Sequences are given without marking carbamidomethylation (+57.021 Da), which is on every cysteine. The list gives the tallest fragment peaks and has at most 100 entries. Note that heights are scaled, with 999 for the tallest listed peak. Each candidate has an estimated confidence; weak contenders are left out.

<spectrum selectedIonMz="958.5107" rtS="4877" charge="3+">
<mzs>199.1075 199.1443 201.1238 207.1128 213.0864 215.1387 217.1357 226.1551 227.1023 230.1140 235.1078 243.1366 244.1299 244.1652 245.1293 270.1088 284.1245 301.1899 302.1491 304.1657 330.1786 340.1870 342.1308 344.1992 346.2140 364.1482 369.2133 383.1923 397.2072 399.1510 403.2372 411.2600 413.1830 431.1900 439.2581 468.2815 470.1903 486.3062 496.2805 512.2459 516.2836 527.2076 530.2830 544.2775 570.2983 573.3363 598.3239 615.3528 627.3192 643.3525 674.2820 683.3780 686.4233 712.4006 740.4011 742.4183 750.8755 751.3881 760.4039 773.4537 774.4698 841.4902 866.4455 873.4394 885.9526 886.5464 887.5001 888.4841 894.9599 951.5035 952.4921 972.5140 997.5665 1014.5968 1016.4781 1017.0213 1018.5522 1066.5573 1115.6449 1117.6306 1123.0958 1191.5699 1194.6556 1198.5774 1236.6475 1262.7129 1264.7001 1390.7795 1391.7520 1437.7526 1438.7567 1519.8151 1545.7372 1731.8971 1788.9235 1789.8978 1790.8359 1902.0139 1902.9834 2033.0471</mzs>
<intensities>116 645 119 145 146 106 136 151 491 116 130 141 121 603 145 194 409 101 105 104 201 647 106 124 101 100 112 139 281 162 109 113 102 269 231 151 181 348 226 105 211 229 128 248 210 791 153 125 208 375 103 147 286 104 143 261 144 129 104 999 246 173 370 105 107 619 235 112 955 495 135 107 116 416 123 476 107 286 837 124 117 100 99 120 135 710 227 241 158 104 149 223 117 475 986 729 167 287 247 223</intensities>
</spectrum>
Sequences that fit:
1. VVFGPELVMLGPDEQFTQLSISGGKPK | secure
Chemical formula: C131H209N31O39S
Monoisotopic mass: 2872.5045 Da
Precursor error: +2.0 ppm
Backbone bonds with an ion: 20 of 26
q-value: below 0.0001
Neutral mass: 2872.510 Da
Identified fragments: int(PE-CO) (199.1075), b_2+ (199.1443), int(LS) (201.1238), int(PD) (213.0864), int(EL-CO) (215.1387), y_2-H2O+ (226.1551), int(PE) (227.1023), int(TQ) (230.1140), int(EL) (243.1366), y_2+ (244.1652), int(GPD) (270.1088), int(GPE) (284.1245), int(FGP) (302.1491), int(VFG) (304.1657), int(SGGK) (330.1786), int(PEL) (340.1870), int(PDE) (342.1308), int(LVM) (344.1992), b_3+ (346.2140), int(LGPD) (383.1923), int(GPEL) (397.2072), int(GPDE) (399.1510), b_4+ (403.2372), int(PELV) (439.2581), int(PDEQ) (470.1903), y_5+ (486.3062), int(PELVM) (570.2983), y_6+ (573.3363), int(PELVML) (683.3780), y_7+ (686.4233), b_7+ (742.4183), y_14++ (760.4039), y_8+ (773.4537), b_8+ (841.4902), y_16++ (866.4455), y_17-H2O++ (885.9526), y_9+ (886.5464), y_17++ (894.9599), y_18++ (951.5035), precursor-H2O+++ (952.4921), b_9+ (972.5140), y_10-NH3+ (997.5665), y_10+ (1014.5968), y_19++ (1017.0213), y_20++ (1066.5573), y_11+ (1115.6449), y_21++ (1123.0958), y_12+ (1262.7129), y_13+ (1390.7795), y_14+ (1519.8151), y_16+ (1731.8971), y_17+ (1788.9235), y_18+ (1902.0139), y_19+ (2033.0471)

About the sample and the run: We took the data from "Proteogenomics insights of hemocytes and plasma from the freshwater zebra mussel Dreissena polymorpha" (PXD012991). Sample organism: Dreissena polymorpha. The peptides result from digestion with trypsin. MS/MS acquired on Q Exactive.